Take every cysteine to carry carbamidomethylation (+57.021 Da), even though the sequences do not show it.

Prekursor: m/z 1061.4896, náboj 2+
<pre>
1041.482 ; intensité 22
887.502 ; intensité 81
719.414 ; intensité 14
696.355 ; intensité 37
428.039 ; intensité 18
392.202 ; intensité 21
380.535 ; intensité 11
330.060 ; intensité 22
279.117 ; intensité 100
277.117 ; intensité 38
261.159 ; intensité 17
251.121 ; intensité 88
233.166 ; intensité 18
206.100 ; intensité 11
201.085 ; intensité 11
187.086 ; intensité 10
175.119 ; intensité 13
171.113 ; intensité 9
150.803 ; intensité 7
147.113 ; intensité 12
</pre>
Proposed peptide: MFIFEGNEIETDSEGYLK
Certainty: 90%
Could also be: nothing close
Monoisotopic mass: 2120.9612 Da
Error: +1.6 ppm
Intensity explained: 63%
Bond coverage: 5 of 17
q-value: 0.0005
Precursor neutral mass: 2120.965 Da
Stretches of unproven order: M1-F2, F4-I9, E10-D12, S13-L17
Labelled peaks: 147.113 y1, 233.166 internal-FI-CO, 251.121 a2, 261.159 internal-FI, 277.117 internal-FE, 279.117 b2, 392.202 b3, 696.355 y6, 1041.482 y9

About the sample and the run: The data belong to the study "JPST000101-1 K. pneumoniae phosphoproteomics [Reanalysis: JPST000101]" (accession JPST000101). Organism of origin: Klebsiella pneumoniae. Sample conditions: extract: phosphopeptide enrichment. Proteins were subjected to digestion with trypsin. The mass spectrometer used for acquisition was TripleTOF 5600.